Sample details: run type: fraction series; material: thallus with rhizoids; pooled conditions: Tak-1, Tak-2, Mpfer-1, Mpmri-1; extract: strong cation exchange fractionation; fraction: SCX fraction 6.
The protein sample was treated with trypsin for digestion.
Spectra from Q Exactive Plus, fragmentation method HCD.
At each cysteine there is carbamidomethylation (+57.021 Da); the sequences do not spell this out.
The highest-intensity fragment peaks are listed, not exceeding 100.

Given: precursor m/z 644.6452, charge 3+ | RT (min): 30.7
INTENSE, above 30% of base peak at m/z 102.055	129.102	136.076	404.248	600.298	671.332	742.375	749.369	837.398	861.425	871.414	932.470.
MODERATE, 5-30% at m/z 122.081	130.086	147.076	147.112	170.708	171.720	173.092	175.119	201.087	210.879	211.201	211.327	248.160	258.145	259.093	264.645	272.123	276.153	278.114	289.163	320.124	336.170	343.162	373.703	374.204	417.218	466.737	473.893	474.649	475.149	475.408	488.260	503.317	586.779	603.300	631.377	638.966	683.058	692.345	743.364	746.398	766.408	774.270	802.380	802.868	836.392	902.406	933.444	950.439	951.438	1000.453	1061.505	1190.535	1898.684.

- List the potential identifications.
  KAEAAEAAEEADN[Deamidated]GAVKEK [99%]

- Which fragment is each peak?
  129.102	y1-H2O
102.055	immonium E
742.375	b8
671.332	b7
871.414	b9
932.470	y9
861.425	y8
600.298	b6
404.248	y3
746.398	y7
631.377	y6
1061.505	y10
147.112	y1
902.406	y18 2+
1000.453	b10
586.779	y11-H2O 2+
276.153	y2
336.170	b7 2+
503.317	y4
466.737	y9 2+
272.123	internal AEA
258.145	y2-H2O
638.966	p-NH3 3+
802.380	y16 2+
1190.535	y11
373.703	y7 2+
130.086	y1-NH3
343.162	internal AEAA

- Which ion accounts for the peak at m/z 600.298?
  Ion: b6. m/z: 600.298. Corresponds to the first 6 residues (KAEAAE), charge 1+.